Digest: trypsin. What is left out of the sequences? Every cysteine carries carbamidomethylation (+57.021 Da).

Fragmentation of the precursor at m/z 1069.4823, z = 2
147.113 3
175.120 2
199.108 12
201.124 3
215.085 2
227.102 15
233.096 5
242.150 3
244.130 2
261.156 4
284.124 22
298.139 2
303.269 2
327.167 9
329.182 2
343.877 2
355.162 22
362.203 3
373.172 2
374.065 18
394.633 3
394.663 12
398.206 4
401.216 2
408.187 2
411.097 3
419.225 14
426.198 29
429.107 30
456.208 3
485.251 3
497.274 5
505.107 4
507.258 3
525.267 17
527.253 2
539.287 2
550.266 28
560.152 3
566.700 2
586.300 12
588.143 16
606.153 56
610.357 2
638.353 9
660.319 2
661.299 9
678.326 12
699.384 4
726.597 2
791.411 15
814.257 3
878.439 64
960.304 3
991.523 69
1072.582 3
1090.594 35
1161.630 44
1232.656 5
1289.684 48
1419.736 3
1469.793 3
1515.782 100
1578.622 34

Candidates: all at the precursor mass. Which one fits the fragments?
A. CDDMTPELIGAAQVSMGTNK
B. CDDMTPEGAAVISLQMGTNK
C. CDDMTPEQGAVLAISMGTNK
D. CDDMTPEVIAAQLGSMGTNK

Candidate B: CDDMTPEGAAVISLQMGTNK.

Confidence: 99%
Ion assignments: 1515.782 is y_15 | 991.523 is y_9 | 878.439 is y_8 | 1289.684 is y_13 | 1161.630 is y_11 | 1090.594 is y_10 | 426.198 is PEGAA internal | 550.266 is y_5 | 355.162 is PEGA internal | 284.124 is PEG internal | 525.267 is PEGAAV internal | 791.411 is y_7 | 227.102 is PE internal | 419.225 is y_4 | 678.326 is y_6 | 199.108 is TP internal | 661.299 is y_6-NH3 | 233.096 is MT internal | 1232.656 is y_12 | 261.156 is y_2 | 201.124 is IS internal | 1072.582 is y_10-H2O | 242.150 is LQ internal | 362.203 is y_3 | 147.113 is y_1 | 401.216 is y_4-H2O | 215.085 is MT-H2O internal | 660.319 is y_6-H2O | 329.182 is SLQ internal | 244.130 is y_2-NH3